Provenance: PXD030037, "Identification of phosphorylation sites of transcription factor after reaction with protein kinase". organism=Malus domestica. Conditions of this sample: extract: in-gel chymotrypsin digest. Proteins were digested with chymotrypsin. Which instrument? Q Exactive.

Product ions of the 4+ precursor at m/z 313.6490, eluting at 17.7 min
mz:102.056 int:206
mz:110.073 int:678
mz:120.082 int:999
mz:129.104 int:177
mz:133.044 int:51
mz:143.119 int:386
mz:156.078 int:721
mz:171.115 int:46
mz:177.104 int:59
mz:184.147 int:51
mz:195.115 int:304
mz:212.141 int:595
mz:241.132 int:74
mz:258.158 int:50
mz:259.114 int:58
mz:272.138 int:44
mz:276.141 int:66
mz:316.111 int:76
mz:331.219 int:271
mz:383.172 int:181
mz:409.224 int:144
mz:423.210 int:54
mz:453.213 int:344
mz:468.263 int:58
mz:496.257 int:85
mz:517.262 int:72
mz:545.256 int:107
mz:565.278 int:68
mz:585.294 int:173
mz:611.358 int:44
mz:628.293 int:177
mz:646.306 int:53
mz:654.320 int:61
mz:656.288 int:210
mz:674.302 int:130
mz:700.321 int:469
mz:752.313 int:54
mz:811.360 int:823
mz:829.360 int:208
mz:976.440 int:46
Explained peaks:
immonium E	102.056
immonium H	110.073
immonium F	120.082
immonium C(cam)	133.044
y1	156.078
b2-CH4SO	212.141
b2-NH3	259.114
internal-DR	272.138
b2	276.141
y2	316.111
b3	423.210
internal-DRLC[+57.0215]	545.256
y4	585.294
y5	700.321
y6-H2O	811.360
y6	829.360
y7	976.440
Sequence: KM[+15.9949]FEDRLC[+57.0215]H
Conf.: very strong
Mods: oxidation on M2 and carbamidomethylation on C8 | Molecular formula: C52H82N16O16S2 | Theoretical neutral mass: 1250.5536 Da | Cleavages seen: 6 of 8 | Source protein: Glutathione S-transferase class-mu 26 kDa isozyme (P08515) | Protein's organism: Schistosoma japonicum | Residues whose order the peaks leave open: K1-M2, R6-L7